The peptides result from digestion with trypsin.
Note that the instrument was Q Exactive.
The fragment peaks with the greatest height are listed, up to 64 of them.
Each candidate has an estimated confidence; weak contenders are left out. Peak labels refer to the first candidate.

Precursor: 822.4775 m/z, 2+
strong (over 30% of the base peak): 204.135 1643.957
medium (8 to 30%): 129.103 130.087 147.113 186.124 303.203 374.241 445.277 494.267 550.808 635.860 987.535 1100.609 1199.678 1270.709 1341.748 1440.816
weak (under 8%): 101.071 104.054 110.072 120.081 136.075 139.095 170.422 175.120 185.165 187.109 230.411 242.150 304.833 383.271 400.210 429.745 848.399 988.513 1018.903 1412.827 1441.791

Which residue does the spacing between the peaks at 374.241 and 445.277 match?
With a residue mass of 71.037, alanine (A) matches the gap of 71.036.

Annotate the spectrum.
101.071: immonium Q
120.081: immonium F
129.103: y1-H2O
130.087: y1-NH3
147.113: y1
186.124: y2-H2O
187.109: y2-NH3
204.135: y2
242.150: int(VAA)
303.203: y3
374.241: y4
383.271: b3
429.745: b7++
445.277: y5
494.267: b8++
550.808: b9++
635.860: b11++
987.535: b8
1100.609: b9
1199.678: b10
1270.709: b11
1341.748: b12
1412.827: a13
1440.816: b13
1643.957: p

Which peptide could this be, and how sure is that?
* RLIAFQEEIVAAVGK (high, 99%)